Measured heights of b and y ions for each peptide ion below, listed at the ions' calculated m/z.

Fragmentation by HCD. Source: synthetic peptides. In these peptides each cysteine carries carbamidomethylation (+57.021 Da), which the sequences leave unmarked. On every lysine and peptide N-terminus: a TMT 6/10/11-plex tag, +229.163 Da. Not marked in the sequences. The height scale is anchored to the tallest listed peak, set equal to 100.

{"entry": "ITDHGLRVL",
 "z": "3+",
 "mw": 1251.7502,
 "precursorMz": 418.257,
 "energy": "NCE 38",
 "peaks": [[132.102, 4, "y1"], [231.170, 4, "y2"], [343.254, 24, "b1"], [347.722, 15, "y6^2+"], [348.698, 15, "b4^2+"], [377.208, 12, "b5^2+"], [387.271, 11, "y3"], [405.235, 1, "y7^2+"], [433.750, 1, "b6^2+"], [444.302, 39, "b2"], [455.759, 3, "y8^2+"], [500.355, 14, "y4"], [511.801, 1, "b7^2+"], [557.377, 84, "y5"], [559.329, 100, "b3"], [561.335, 3, "b8^2+"], [694.436, 8, "y6"], [696.388, 1, "b4"], [910.510, 3, "y8"]]}

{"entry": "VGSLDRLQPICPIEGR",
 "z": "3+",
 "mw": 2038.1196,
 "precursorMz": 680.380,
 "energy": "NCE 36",
 "peaks": [[175.119, 13, "y1"], [232.140, 46, "y2"], [329.239, 10, "b1"], [361.183, 3, "y3"], [366.179, 1, "y6^2+"], [386.260, 3, "b2"], [429.256, 14, "b6^2+"], [471.247, 4, "y8^2+"], [473.292, 7, "b3"], [485.798, 2, "b7^2+"], [549.827, 23, "b8^2+"], [571.320, 16, "y5"], [586.376, 9, "b4"], [598.353, 6, "b9^2+"], [654.896, 19, "b10^2+"], [669.869, 30, "y11^2+"], [701.403, 18, "b5"], [727.383, 2, "y12^2+"], [731.350, 15, "y6"], [734.911, 32, "b11^2+"], [783.437, 6, "b12^2+"], [783.925, 5, "y13^2+"], [827.441, 3, "y14^2+"], [839.979, 15, "b13^2+"], [844.435, 5, "y7"], [855.951, 25, "y15^2+"], [904.501, 26, "b14^2+"], [933.011, 11, "b15^2+"], [941.487, 100, "y8"], [970.588, 2, "b7"], [1069.546, 7, "y9"], [1098.647, 4, "b8"], [1182.630, 10, "y10"], [1308.784, 2, "b10"], [1468.814, 1, "b11"]]}

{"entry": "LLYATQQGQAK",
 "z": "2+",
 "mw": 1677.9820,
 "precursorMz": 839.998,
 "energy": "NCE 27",
 "peaks": [[343.254, 100, "b1"], [376.276, 73, "y1"], [447.313, 42, "y2"], [456.338, 93, "b2"], [575.371, 9, "y3"], [619.402, 68, "b3"], [632.393, 51, "y4"], [690.439, 42, "b4"], [760.451, 29, "y5"], [791.486, 23, "b5"], [888.510, 21, "y6"], [919.545, 12, "b6"], [989.558, 30, "y7"], [1047.604, 13, "b7"], [1060.595, 27, "y8"], [1104.625, 10, "b8"], [1223.658, 24, "y9"], [1336.742, 12, "y10"]]}

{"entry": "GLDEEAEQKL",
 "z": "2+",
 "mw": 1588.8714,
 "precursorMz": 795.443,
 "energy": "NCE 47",
 "peaks": [[287.192, 62, "b1"], [400.276, 24, "b2"], [489.360, 18, "y2"], [515.303, 100, "b3"], [617.418, 10, "y3"], [644.345, 30, "b4"], [773.388, 40, "b5"], [817.498, 5, "y5"], [844.425, 17, "b6"], [973.468, 14, "b7"], [1075.583, 2, "y7"], [1101.526, 5, "b8"], [1190.610, 1, "y8"]]}

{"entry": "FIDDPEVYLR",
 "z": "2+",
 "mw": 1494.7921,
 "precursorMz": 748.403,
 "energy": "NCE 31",
 "peaks": [[175.119, 26, "y1"], [288.203, 2, "y2"], [377.239, 18, "b1"], [451.266, 3, "y3"], [490.323, 5, "b2"], [550.335, 14, "y4"], [605.350, 26, "b3"], [720.377, 98, "b4"], [776.430, 100, "y6"], [891.457, 12, "y7"], [946.472, 12, "b6"], [1006.484, 3, "y8"], [1045.540, 8, "b7"], [1119.568, 4, "y9"], [1208.604, 2, "b8"], [1321.688, 3, "b9"]]}